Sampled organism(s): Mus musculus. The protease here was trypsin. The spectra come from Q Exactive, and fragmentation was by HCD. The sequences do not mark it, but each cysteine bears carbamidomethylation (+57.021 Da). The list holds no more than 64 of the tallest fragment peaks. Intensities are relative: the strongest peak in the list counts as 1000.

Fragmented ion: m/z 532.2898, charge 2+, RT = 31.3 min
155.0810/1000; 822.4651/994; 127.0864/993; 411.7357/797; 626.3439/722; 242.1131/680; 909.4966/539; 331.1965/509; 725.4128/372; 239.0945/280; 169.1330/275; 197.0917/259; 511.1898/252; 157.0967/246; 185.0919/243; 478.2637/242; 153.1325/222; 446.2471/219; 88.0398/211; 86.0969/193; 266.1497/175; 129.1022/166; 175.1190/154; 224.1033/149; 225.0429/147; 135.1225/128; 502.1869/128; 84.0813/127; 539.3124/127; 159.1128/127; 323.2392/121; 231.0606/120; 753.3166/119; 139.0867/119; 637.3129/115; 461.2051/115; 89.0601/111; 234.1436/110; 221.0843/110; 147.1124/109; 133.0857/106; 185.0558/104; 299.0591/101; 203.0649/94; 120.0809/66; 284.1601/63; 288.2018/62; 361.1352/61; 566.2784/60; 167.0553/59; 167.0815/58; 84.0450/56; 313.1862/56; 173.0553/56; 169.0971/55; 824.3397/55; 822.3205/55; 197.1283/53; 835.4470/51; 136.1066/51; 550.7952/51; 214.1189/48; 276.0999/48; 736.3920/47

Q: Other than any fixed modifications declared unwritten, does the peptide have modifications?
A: Yes, the peptide is modified: a heavy SILAC label on K11.

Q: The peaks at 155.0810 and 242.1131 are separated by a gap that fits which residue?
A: Taking the difference yields 87.0321, in agreement with serine (S), residue mass 87.0320.

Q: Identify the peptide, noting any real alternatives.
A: GPSPVSSEGIK(+6) (prob. 0.99)

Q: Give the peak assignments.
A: immonium E-H2O 84.0450, immonium L/I 86.0969, a(2) 127.0864, y(1)-H2O 135.1225, y(1)-NH3 136.1066, y(1) 153.1325, b(2) 155.0810, internal PS-CO 157.0967, internal PS-H2O 167.0815, internal PV-CO 169.1330, internal PS 185.0919, internal PV 197.1283, a(3) 214.1189, b(3)-H2O 224.1033, b(3) 242.1131, internal SPV-H2O 266.1497, internal SPV 284.1601, y(3) 323.2392, internal SSEG 361.1352, y(8)(2+) 411.7357, y(9)-H2O(2+) 446.2471, y(5) 539.3124, y(6) 626.3439, y(7) 725.4128, y(8) 822.4651, y(9) 909.4966

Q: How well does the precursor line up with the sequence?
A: Calculated m/z: 532.2899; error: -0.2 ppm.

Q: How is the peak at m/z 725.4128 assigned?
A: The ion observed at m/z 725.4128 is y(7). It represents the last 7 residues (VSSEGIK), charge 1+.

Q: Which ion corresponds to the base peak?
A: The identity of the m/z 155.0810 peak is b(2): the first 2 residues (GP), charge 1+.